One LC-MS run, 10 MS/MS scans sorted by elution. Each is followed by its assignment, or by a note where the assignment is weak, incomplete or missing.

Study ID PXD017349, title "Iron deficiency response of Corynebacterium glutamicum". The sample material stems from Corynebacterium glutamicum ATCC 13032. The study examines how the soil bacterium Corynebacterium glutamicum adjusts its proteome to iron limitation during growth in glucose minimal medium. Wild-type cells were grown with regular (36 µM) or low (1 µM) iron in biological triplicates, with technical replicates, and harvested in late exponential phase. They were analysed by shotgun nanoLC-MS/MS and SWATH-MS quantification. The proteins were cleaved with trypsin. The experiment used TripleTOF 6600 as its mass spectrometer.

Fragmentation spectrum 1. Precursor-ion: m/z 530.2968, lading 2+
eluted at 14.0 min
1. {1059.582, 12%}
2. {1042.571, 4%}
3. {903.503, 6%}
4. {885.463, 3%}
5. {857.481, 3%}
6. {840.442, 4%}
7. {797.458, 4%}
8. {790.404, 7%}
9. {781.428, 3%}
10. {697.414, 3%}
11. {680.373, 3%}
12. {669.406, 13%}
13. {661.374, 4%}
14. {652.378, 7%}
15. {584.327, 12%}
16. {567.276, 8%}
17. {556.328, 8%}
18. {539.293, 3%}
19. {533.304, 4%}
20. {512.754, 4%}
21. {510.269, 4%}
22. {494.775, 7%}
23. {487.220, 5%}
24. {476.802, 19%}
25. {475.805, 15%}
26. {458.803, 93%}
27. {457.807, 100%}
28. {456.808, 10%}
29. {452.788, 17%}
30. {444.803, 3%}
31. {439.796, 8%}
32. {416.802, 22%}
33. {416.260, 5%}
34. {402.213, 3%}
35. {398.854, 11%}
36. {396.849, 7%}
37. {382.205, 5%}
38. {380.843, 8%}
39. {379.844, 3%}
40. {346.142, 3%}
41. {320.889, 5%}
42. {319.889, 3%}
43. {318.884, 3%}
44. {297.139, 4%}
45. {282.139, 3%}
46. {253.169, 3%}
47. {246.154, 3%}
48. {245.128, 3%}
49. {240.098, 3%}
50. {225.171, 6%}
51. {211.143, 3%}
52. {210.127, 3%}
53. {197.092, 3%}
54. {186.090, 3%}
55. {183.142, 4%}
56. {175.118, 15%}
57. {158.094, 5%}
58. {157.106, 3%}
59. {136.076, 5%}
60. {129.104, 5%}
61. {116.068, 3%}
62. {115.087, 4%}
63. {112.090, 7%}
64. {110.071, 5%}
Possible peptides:
1. RLEQGITSR - 90%
Modified residues: none
Order taken from the database: G5-S8
Peaks accounted for: 175.118: y1 +R; 533.304: y5; 661.374: y6 +Q; 790.404: y7 +E; 903.503: y8 +L; 885.463: b8; 158.094: y1-NH3; 245.128: y2-NH3; 253.169: b2-NH3; 382.205: b3-NH3; 510.269: b4-NH3; 680.373: b6-NH3; 781.428: b7-NH3; 857.481: a8; 1059.582: precursor

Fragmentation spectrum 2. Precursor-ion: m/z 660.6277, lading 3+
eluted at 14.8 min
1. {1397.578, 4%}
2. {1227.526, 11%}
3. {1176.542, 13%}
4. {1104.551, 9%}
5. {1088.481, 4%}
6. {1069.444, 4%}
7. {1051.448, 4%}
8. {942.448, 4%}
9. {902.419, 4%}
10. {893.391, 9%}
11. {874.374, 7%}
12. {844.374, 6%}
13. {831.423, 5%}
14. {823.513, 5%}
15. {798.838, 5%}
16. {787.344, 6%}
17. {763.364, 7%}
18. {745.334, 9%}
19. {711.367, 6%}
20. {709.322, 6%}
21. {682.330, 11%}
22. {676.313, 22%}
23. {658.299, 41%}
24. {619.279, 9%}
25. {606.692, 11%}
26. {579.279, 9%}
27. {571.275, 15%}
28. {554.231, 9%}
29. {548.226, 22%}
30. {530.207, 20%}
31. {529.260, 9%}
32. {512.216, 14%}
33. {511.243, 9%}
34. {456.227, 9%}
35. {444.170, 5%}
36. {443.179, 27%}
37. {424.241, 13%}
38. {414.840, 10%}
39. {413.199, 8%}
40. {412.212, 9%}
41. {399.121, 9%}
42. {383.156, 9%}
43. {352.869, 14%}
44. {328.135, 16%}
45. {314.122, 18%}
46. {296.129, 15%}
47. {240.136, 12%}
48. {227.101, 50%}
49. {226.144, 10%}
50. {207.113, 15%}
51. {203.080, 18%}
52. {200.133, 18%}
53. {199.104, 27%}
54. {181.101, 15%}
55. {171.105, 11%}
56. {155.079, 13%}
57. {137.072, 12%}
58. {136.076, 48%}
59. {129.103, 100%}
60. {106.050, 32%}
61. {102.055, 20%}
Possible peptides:
1. YAKPESSEEGPEKPTEDS - 90%
Modified residues: none
Order taken from the database: Y1-S7, E9-G10, P11-E12, P14-D17
Peaks accounted for: 106.050: y1 +S; 548.226: y5; 676.313: y6 +K; 902.419: y8 +PE; 1088.481: y10 +EG; 763.364: b7; 530.207: y5-H2O; 658.299: y6-H2O; 787.344: y7-H2O; 207.113: a2; 443.179: PTED internal; 102.055: Imm-E; 136.076: Imm-Y

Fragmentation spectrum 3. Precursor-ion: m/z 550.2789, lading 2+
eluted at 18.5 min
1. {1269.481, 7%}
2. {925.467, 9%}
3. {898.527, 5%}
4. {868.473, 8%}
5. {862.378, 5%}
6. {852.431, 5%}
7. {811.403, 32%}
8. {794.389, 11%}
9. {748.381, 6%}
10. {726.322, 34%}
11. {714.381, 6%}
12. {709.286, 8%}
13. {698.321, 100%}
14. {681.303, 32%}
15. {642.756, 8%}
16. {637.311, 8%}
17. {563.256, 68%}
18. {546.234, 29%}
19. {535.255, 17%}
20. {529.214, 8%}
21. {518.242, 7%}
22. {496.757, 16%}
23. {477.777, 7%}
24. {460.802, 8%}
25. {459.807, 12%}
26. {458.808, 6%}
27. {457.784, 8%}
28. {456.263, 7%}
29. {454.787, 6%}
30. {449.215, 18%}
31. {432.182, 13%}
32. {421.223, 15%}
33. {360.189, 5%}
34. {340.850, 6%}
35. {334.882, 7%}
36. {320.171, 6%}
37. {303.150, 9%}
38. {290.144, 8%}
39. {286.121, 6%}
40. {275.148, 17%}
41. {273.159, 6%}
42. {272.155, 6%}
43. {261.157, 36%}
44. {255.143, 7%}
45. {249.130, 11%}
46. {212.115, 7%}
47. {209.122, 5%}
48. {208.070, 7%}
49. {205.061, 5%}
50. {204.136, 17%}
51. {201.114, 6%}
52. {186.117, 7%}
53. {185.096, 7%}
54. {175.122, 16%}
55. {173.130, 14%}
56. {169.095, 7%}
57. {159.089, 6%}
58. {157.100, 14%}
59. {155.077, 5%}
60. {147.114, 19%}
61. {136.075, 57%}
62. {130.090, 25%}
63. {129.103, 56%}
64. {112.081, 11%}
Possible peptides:
1. RYENYIGGK - 99%
Modified residues: none
Order taken from the database: R1-Y2
Peaks accounted for: 147.114: y1 +K; 204.136: y2 +G; 261.157: y3 +G; 320.171: b2 +RY; 449.215: b3 +E; 563.256: b4 +N; 726.322: b5 +Y; 129.103: y1-H2O; 303.150: b2-NH3; 432.182: b3-NH3; 546.234: b4-NH3; 709.286: b5-NH3; 421.223: a3; 136.075: Imm-Y

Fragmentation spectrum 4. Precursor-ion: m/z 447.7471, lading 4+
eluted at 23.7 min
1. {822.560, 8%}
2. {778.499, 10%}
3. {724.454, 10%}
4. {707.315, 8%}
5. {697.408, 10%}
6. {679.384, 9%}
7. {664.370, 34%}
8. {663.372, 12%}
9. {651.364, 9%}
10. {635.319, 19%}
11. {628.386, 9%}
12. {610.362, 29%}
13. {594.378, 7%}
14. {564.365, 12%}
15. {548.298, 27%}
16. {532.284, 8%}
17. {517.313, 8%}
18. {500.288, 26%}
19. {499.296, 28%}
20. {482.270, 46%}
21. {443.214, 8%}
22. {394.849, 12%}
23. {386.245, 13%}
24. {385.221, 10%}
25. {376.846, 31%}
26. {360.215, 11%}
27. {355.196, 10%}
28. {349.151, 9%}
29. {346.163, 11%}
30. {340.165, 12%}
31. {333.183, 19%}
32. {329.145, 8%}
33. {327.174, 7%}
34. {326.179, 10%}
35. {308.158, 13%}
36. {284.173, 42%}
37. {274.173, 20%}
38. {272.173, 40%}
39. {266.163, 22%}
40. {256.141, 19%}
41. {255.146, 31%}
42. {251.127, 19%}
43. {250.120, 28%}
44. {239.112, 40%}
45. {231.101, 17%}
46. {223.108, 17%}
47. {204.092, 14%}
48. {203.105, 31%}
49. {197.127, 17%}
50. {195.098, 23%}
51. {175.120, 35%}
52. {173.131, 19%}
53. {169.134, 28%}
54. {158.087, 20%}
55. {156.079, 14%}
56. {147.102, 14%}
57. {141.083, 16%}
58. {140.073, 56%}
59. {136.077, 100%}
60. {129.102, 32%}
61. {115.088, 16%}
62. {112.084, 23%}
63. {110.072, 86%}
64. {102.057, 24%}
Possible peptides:
1. ETIRKPVESLSYTHK - 99%
Modified residues: none
Order taken from the database: E1-T2, V7-L10, H14-K15
Peaks accounted for: 284.173: y2 +HK; 385.221: y3 +T; 548.298: y4 +Y; 635.319: y5 +S; 532.284: y9++; 482.270: y12+++ +RKP; 231.101: b2 +ET; 500.288: b4 +IR; 628.386: b5 +K; 129.102: y1-H2O; 266.163: y2-H2O; 326.179: b3-H2O; 610.362: b5-H2O; 102.057: a1; 203.105: a2; 110.072: Imm-H; 136.077: Imm-Y

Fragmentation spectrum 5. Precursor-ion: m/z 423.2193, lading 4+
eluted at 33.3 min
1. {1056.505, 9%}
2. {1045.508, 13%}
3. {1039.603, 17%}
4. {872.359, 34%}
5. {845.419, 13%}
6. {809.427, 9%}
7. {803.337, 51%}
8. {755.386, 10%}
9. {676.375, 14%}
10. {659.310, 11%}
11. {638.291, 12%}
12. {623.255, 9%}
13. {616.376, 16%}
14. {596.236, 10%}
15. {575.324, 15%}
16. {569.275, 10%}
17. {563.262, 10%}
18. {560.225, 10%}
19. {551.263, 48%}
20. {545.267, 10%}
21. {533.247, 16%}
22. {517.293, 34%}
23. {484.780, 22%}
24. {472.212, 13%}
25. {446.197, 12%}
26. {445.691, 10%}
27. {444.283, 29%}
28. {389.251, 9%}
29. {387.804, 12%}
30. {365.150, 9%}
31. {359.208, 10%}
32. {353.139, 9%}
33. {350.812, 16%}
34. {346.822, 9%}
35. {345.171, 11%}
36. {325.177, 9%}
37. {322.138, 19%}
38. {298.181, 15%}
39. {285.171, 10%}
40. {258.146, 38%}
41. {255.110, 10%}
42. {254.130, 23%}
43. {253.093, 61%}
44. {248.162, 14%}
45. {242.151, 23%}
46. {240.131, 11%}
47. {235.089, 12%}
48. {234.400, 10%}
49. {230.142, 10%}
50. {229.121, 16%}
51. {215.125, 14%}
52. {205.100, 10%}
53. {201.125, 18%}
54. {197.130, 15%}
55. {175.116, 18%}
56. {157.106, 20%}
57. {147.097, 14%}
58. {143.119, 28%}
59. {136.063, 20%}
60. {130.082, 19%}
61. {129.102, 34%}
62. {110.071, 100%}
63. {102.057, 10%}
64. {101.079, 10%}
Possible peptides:
1. HDLGQHDSAIVELQK - 90%
Modified residues: none
Order taken from the database: H1-D2, L3-Q5, H6-D7, A9-I10, E12-K15
Peaks accounted for: 517.293: y4; 616.376: y5 +V; 253.093: b2 +HD; 551.263: b5 +LGQ; 803.337: b7 +HD; 445.691: b8++ +S; 129.102: y1-H2O; 258.146: y2-NH3; 533.247: b5-H2O; 872.359: b8-H2O; 472.212: b9-H2O++; 1056.505: b10-H2O; 110.071: Imm-H

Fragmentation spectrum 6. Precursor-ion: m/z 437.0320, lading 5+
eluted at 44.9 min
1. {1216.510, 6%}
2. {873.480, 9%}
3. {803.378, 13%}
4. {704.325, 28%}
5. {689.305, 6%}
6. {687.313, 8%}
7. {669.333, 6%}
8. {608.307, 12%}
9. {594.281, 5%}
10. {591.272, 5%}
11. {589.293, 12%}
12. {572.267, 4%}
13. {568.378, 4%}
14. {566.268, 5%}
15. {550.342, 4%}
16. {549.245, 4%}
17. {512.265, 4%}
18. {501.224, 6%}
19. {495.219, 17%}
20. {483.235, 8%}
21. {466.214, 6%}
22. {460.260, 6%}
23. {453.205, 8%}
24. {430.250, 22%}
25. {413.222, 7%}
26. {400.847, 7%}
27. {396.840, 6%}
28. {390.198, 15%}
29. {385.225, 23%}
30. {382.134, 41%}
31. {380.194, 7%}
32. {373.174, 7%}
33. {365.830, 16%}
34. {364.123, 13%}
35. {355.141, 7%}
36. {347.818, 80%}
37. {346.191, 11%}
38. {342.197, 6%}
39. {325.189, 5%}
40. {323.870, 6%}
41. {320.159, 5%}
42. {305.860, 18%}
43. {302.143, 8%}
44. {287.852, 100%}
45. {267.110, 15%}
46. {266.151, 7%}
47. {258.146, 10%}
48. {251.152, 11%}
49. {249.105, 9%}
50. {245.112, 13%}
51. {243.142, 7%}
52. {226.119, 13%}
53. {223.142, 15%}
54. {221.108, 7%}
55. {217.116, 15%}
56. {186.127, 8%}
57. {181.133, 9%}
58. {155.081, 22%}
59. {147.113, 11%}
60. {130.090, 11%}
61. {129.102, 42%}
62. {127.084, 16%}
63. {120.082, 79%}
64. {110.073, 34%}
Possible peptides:
1. KGPFVDEHLLNKVDAQNEK - 90%
Modified residues: none
Order taken from the database: K1-G2, P3-F4, V5-L9, L10-K12, A15-Q16, N17-E18
Peaks accounted for: 147.113: y1 +K; 390.198: y3 +NE; 589.293: y5 +AQ; 704.325: y6 +D; 803.378: y7 +V; 186.127: b2 +KG; 430.250: b4 +PF; 512.265: b9++; 460.260: b12+++ +LNK; 129.102: y1-H2O; 258.146: y2-H2O; 373.174: y3-NH3; 501.224: y4-NH3; 572.267: y5-NH3; 266.151: b3-NH3; 413.222: b4-NH3; 364.123: DEH-H2O internal; 380.194: EHL internal; 382.134: DEH internal; 495.219: DEHL internal; 110.073: Imm-H; 120.082: Imm-F

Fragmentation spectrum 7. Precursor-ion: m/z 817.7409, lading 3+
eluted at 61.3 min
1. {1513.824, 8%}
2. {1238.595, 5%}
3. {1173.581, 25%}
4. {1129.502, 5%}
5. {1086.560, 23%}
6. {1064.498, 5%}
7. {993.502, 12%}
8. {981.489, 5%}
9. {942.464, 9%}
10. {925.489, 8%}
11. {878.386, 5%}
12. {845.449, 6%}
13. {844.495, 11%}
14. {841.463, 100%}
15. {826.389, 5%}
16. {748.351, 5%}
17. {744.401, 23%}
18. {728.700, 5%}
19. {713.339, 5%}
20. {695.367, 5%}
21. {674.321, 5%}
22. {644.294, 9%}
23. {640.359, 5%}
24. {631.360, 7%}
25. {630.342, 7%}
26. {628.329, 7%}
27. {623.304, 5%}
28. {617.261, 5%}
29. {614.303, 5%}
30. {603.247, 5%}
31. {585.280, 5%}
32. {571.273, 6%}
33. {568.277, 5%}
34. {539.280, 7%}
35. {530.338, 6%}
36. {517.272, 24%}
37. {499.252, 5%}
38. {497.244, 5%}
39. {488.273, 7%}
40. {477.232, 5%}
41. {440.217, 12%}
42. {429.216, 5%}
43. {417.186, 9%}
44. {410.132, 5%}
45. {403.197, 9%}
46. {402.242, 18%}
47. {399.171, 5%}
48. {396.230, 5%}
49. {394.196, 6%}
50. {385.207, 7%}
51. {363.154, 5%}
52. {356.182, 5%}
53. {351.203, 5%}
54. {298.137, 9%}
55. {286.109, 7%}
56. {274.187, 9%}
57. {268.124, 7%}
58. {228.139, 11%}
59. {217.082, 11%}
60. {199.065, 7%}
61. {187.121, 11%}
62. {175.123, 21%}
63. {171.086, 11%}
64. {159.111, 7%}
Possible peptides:
1. VSESLKSMDSLTSGSTPNLDQVR - 90%
Modified residues: none
Order taken from the database: V1-S10, L11-T12, G14-T16, N18-L19, V22-R23
Peaks accounted for: 274.187: y2 +VR; 402.242: y3 +Q; 517.272: y4 +D; 744.401: y6 +NL; 841.463: y7 +P; 1086.560: y10 +GST; 1173.581: y11 +S; 1064.498: b10; 925.489: y8-NH3; 298.137: b3-H2O; 674.321: b13-H2O++; 159.111: a2; 217.082: SE internal; 440.217: PNLD internal

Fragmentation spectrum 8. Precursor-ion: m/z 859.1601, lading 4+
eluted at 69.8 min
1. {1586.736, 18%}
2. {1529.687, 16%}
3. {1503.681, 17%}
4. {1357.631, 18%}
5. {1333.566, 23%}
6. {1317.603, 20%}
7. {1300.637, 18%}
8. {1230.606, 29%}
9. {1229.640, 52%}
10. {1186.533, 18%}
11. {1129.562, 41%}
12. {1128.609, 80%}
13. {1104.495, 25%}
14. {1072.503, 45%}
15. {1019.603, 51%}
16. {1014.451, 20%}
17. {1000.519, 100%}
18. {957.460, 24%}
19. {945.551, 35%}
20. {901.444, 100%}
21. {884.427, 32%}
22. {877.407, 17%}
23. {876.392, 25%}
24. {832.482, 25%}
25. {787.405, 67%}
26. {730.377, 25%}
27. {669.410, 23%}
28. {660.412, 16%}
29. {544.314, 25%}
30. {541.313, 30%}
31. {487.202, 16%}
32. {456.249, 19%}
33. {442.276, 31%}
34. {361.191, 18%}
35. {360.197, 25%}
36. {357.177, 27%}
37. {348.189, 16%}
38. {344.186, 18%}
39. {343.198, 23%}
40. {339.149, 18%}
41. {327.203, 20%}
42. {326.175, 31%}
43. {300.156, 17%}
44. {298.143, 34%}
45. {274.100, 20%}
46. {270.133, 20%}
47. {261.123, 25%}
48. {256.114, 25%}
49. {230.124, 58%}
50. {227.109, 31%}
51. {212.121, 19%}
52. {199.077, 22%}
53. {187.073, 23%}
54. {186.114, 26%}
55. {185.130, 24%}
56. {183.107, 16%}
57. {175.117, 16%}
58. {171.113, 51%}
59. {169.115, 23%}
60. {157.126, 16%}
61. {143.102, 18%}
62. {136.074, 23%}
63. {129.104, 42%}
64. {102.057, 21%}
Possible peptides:
1. LGESTGPVFGDRDLGDIDNDMTKVNGGEAIGQR - 90%
Modified residues: none
Order taken from the database: L1-G2, S4-M21, G27-E28, A29-I30, G31-Q32
Peaks accounted for: 175.117: y1 +R; 360.197: y3 +GQ; 544.314: y5 +AI; 730.377: y7 +GE; 787.405: y8 +G; 901.444: y9 +N; 1000.519: y10 +V; 1128.609: y11 +K; 1229.640: y12 +T; 171.113: b2 +LG; 300.156: b3 +E; 456.249: y4-NH3; 357.177: y7-NH3++; 884.427: y9-NH3; 274.100: GES internal; 361.191: MTK internal

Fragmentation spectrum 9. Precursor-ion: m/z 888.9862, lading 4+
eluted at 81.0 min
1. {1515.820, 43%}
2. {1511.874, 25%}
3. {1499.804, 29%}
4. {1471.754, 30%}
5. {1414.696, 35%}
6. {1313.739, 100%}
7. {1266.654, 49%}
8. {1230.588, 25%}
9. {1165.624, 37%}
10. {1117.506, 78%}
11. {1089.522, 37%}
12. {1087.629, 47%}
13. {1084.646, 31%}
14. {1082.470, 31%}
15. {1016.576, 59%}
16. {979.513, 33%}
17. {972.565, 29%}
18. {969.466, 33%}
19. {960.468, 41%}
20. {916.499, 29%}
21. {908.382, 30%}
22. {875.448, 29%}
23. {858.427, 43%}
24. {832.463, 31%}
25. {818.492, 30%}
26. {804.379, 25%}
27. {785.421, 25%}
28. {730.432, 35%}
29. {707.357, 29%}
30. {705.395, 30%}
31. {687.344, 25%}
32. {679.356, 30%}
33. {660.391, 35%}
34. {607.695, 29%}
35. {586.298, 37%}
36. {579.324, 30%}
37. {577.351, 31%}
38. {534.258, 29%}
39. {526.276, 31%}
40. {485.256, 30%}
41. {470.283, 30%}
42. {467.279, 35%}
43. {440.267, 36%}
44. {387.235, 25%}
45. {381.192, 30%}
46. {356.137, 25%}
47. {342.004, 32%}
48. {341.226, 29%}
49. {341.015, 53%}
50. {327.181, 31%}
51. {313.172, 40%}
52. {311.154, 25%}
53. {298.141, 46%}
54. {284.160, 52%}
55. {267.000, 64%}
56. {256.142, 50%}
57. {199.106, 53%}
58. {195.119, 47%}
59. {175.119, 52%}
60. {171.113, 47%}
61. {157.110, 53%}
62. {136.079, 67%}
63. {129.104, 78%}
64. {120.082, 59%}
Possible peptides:
1. VGLIGTTGTRIDGEEVPTKLTTPEAPTLQALFAR - 60%
Peaks accounted for: 175.119: y1 +R; 577.351: y5; 705.395: y6 +Q; 818.492: y7 +L; 1016.576: y9 +PT; 1087.629: y10 +A; 1313.739: y12 +PE; 1515.820: y14 +TT; 157.110: y1-H2O; 129.104: a2; 298.141: PEA internal; 120.082: Imm-F

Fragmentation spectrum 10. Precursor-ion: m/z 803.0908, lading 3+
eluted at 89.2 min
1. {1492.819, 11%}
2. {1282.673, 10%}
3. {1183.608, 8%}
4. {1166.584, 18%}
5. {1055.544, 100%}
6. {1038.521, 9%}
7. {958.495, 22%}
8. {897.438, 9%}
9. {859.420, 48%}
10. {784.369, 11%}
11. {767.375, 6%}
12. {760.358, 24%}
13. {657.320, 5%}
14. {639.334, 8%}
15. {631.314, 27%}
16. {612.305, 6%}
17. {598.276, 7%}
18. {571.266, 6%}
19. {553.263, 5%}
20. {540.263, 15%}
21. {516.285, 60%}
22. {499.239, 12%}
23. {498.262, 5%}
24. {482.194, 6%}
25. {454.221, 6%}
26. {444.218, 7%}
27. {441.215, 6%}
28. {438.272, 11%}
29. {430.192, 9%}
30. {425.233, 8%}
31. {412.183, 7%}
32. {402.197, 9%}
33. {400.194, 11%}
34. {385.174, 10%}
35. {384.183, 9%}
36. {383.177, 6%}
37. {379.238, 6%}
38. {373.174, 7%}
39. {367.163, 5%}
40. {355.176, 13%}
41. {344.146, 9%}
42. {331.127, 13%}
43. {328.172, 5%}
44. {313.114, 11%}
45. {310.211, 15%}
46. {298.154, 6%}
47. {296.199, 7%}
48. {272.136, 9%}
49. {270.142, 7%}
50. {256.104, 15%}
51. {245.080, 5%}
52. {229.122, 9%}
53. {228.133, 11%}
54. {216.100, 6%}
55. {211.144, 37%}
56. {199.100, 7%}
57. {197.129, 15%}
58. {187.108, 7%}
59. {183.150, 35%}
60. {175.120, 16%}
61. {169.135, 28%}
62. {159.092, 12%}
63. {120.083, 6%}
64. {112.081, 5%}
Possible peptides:
1. GGTDVWSVLPIVQPVVEDVQNR - 99%
Modified residues: none
Order taken from the database: G1-T3, W6-L9, P10-I11, V19-N21
Peaks accounted for: 175.120: y1 +R; 516.285: y4 +VQN; 631.314: y5 +D; 760.358: y6 +E; 859.420: y7 +V; 958.495: y8 +V; 1055.544: y9 +P; 1183.608: y10 +Q; 1282.673: y11 +V; 1492.819: y13 +PI; 216.100: b3 +GGT; 331.127: b4 +D; 430.192: b5 +V; 272.136: y2-NH3; 400.194: y3-NH3; 1038.521: y9-NH3; 1166.584: y10-NH3; 313.114: b4-H2O; 412.183: b5-H2O; 784.369: b8-H2O; 897.438: b9-H2O; 402.197: a5; 169.135: PV-CO internal; 183.150: LP-CO internal; 187.108: SV internal; 197.129: PV internal; 211.144: LP internal; 228.133: VQ internal; 296.199: PVV internal; 310.211: VLP internal; 344.146: VED internal; 373.174: GTDV internal; 438.272: PIVQ internal; 540.263: PVVED internal; 639.334: PVVEDV internal; 159.092: Imm-W